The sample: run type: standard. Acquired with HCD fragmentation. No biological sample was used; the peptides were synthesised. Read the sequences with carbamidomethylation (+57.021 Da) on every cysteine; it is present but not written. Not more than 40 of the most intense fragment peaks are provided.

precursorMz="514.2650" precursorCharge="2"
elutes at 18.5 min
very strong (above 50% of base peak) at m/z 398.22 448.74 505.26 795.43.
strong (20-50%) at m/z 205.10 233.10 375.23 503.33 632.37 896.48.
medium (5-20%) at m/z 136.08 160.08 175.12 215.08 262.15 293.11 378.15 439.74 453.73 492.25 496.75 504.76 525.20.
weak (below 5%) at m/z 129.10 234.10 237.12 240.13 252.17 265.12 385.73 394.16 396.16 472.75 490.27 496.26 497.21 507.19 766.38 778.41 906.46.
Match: MTYEKLSR (confidence 0.99)
Modified residues: none | Elemental formula: C44H74N12O14S | Calculated mass: 1026.5168 Da | Mass error: -1.3 ppm
Fragment ions: 795.43 y6 | 398.22 y6++ | 448.74 y7++ | 505.26 precursor-H2O++ | 896.48 y7 | 632.37 y5 | 503.33 y4 | 233.10 b2 | 205.10 a2 | 375.23 y3 | 378.15 b3-H2O | 136.08 immonium Y | 262.15 y2 | 439.74 y7-H2O++ | 525.20 b4 | 215.08 b2-H2O | 293.11 internal YE | 175.12 y1 | 265.12 internal TY | 396.16 b3 | 497.21 a4 | 237.12 internal TY-CO | 394.16 internal TYE | 766.38 b6 | 778.41 y6-NH3 | 252.17 y4++ | 234.10 b2 isotope | 507.19 b4-H2O